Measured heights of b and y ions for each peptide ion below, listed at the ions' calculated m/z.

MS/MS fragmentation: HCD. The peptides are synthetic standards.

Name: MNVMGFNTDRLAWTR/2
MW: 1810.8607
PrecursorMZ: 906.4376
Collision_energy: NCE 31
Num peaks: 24
175.119 67 y1
246.091 100 b2
276.167 13 y2
345.159 83 b3
462.246 16 y3
476.200 5 b4
533.221 6 b5
533.283 12 y4
640.331 11 y10++
646.367 26 y5
668.841 17 y11++
680.289 7 b6
734.362 16 y12++
768.858 4 b13++
783.896 18 y13++
794.332 5 b7
802.468 66 y6
840.917 9 y14++
1010.407 20 b9
1166.508 10 b10
1336.676 7 y11
1350.629 19 b12
1536.709 13 b13
1637.756 20 b14

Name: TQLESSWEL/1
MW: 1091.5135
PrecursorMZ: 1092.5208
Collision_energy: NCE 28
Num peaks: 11
230.114 100 b2
343.198 54 b3
447.224 17 y3
472.240 51 b4
559.272 22 b5
621.288 11 y5
646.304 24 b6
750.330 7 y6
832.384 26 b7
863.415 10 y7
961.426 17 b8

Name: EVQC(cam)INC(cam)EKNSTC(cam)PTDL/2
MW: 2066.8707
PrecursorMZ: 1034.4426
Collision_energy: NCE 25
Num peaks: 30
229.118 1 b2
247.129 1 y2
348.177 2 y3
357.177 7 b3
445.229 100 y4
517.208 7 b4
605.260 28 y5
630.292 7 b5
706.308 3 y6
732.316 1 b12++
744.334 4 b6
793.340 3 y7
812.332 3 b13++
856.358 1 y14++
904.365 5 b7
907.383 4 y8
911.382 10 b15++
920.387 17 y15++
968.895 12 b16++
1033.408 5 b8
1035.478 8 y9
1161.503 2 b9
1164.520 4 y10
1275.546 4 b10
1324.551 6 y11
1438.594 14 y12
1463.625 10 b12
1551.678 3 y13
1623.656 14 b13
1711.708 1 y14

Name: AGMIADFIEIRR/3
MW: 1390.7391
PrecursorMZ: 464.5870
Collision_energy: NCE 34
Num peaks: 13
129.066 10 b2
175.119 53 y1
222.656 7 y3++
260.106 13 b3
417.253 87 y6++
444.304 4 y3
474.767 20 y7++
510.285 100 y8++
566.827 93 y9++
573.347 10 y4
632.348 28 y10++
660.858 46 y11++
948.526 4 y7

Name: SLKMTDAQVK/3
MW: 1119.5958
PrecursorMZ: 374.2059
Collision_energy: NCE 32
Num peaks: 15
147.113 100 y1
201.123 33 b2
246.181 62 y2
281.157 3 b5++
329.218 13 b3
331.179 2 y6++
374.240 48 y3
445.277 76 y4
460.747 18 y8++
517.289 2 y9++
560.304 46 y5
561.307 19 b5
661.352 41 y6
676.333 13 b6
792.392 48 y7

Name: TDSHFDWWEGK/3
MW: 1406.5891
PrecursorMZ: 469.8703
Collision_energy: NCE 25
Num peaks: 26
147.113 6 y1
167.092 1 y3++
204.134 29 y2
217.082 14 b2
221.090 1 b4++
260.132 3 y4++
294.624 1 b5++
333.177 16 y3
352.138 4 b6++
410.685 1 y6++
441.173 6 b4
445.177 3 b7++
484.219 2 y7++
519.256 30 y4
538.217 2 b8++
552.749 19 y8++
588.241 2 b5
596.265 63 y9++
602.738 1 b9++
653.778 100 y10++
703.268 11 b6
705.336 15 y5
820.362 11 y6
889.348 8 b7
967.431 16 y7
1075.427 3 b8

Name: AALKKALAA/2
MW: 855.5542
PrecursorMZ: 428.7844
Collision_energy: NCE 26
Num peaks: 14
143.081 60 b2
161.092 75 y2
256.166 12 b3
348.742 14 b7++
357.747 98 y7++
384.261 21 b4
393.266 100 y8++
473.308 35 y5
512.355 43 b5
583.393 21 b6
601.403 68 y6
696.477 70 b7
714.487 68 y7
785.524 10 y8